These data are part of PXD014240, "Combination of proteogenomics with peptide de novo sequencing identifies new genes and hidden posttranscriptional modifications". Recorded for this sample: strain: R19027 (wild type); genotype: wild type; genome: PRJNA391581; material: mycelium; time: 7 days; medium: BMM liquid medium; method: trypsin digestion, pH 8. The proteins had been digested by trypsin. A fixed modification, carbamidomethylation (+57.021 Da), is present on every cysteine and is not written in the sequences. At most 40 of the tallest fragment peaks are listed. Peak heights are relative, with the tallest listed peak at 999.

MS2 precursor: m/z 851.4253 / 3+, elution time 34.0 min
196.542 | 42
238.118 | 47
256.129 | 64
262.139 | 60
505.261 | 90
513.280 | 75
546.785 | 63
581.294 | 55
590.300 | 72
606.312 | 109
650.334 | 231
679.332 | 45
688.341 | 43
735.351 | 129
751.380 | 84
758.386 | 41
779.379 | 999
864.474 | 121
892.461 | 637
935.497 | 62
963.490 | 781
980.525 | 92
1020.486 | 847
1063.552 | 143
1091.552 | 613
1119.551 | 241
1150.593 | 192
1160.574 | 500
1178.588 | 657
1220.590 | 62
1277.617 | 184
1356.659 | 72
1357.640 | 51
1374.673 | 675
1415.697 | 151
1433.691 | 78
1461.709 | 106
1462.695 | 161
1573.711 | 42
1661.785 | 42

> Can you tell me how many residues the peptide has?
24 residues long.

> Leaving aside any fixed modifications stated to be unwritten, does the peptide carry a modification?
Modifications to report: none.

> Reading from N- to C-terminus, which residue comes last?
Residue: lysine (K).

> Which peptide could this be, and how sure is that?
RINEHEIAQSPGTVGLDETGSVDK
Assignment confidence: 99%
Alternative assignments: -

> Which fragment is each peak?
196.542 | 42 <unknown>
238.118 | 47 <internal-PGT-H2O>
256.129 | 64 <internal-PGT>
262.139 | 60 <y2+>
505.261 | 90 <y5+>
513.280 | 75 <b4+>
546.785 | 63 <unknown>
581.294 | 55 <unknown>
590.300 | 72 <unknown>
606.312 | 109 <y6+>
650.334 | 231 <b5+>
679.332 | 45 <y14-NH3++>
688.341 | 43 <unknown>
735.351 | 129 <y7+>
751.380 | 84 <a6+>
758.386 | 41 <b14-NH3++>
779.379 | 999 <b6+>
864.474 | 121 <unknown>
892.461 | 637 <b7+>
935.497 | 62 <unknown>
963.490 | 781 <b8+>
980.525 | 92 <unknown>
1020.486 | 847 <y10+>
1063.552 | 143 <unknown>
1091.552 | 613 <b9+>
1119.551 | 241 <y11+>
1150.593 | 192 <a10+>
1160.574 | 500 <b10-H2O+>
1178.588 | 657 <b10+>
1220.590 | 62 <y12+>
1277.617 | 184 <y13+>
1356.659 | 72 <y14-H2O+>
1357.640 | 51 <y14-NH3+>
1374.673 | 675 <y14+>
1415.697 | 151 <b13-H2O+>
1433.691 | 78 <unknown>
1461.709 | 106 <y15+>
1462.695 | 161 <unknown>
1573.711 | 42 <unknown>
1661.785 | 42 <unknown>